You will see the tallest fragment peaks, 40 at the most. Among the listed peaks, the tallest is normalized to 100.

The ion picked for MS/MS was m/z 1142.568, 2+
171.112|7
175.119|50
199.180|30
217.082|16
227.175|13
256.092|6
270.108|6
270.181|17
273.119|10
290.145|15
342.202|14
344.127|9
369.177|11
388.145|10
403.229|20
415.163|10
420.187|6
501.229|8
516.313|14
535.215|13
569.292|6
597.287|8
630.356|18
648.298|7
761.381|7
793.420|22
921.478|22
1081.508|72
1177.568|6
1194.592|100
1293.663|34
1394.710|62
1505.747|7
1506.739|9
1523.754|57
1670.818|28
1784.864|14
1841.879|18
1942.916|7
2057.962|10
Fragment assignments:
175.12: y1
199.18: a2
217.08: int. DT
227.18: b2
273.12: y2-17
290.15: y2
342.20: b3
388.15: int. DTGN
403.23: y3
420.19: int. TGNF
516.31: y4
597.29: b6-17
630.36: y5
761.38: b7
793.42: y6
921.48: y7
1081.51: y8
1177.57: y9-17
1194.59: y9
1293.66: y10
1394.71: y11
1505.75: y12-18
1506.74: y12-18 13C
1523.75: y12
1670.82: y13
1784.86: y14
1841.88: y15
1942.92: y16
2057.96: y17
Assignment: LIDTGNFETVLC(+57.02)QYNLLDR
Reliability: very high, 99%
PTMs: carbamidomethylation on C12; Elemental formula: C100H158N26O33S; Monoisotopic mass: 2283.1205 Da; Share of listed intensity explained: 87%; Species: Acetivibrio thermocellus

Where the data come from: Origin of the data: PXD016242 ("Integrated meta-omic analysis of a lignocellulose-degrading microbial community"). Digestion was done with trypsin. Instrument: Q Exactive (fragmentation by HCD).